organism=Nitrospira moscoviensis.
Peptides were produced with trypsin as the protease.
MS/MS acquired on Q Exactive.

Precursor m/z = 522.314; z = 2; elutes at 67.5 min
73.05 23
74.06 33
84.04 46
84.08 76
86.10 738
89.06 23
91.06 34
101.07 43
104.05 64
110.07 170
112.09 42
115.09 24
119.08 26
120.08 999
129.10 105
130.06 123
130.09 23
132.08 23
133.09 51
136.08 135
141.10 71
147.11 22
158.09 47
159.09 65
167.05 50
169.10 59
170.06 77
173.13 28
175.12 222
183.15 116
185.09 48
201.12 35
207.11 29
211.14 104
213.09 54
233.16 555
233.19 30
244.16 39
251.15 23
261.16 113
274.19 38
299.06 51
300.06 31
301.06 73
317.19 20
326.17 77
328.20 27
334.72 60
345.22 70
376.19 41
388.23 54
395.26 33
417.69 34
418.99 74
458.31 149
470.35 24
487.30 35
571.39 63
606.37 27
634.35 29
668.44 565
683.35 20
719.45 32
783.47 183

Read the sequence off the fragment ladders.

The precursor ion (m/z 522.314, charge 2+) has a neutral mass of 1042.613 Da.

y-ion series, C-terminus onward, starting at 19.018 (water plus a proton):
y1 175.12: +156.10 = R
y2 274.19: +99.07 = V
y3 345.22: +71.03 = A
y4 458.31: +113.09 = L/I
y5 571.39: +113.08 = L/I
y6 668.44: +97.05 = P
y7 783.47: +115.03 = D
Interval from the last y ion to the full peptide (MH+): 260.15 = a gap (could be F + L/I, in either order)

Here is the b series, read from the N-terminus and starting from a proton (1.007):
b2 261.16: +260.15 = a gap (could be F + L/I, in either order)
b3 376.19: +115.03 = D

From these steps alone: <260.15>DPLLAVR. Any L could be I.

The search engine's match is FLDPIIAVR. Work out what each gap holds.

Gap 260.15 -> FL (260.152)
Total: 1042.618 Da calculated, 1042.613 Da from the precursor.

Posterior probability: 99%
Fragment matches:
  86.10 immonium L/I
  112.09 immonium R-NH3
  120.08 immonium F
  158.09 y1-NH3
  175.12 y1
  183.15 internal PI-CO
  185.09 internal DP-CO
  211.14 internal PI
  213.09 internal DP
  233.16 a2
  261.16 b2
  274.19 y2
  326.17 internal LDP
  328.20 y3-NH3
  334.72 y6^2+
  345.22 y3
  376.19 b3
  395.26 internal PIIA
  458.31 y4
  571.39 y5
  668.44 y6
  783.47 y7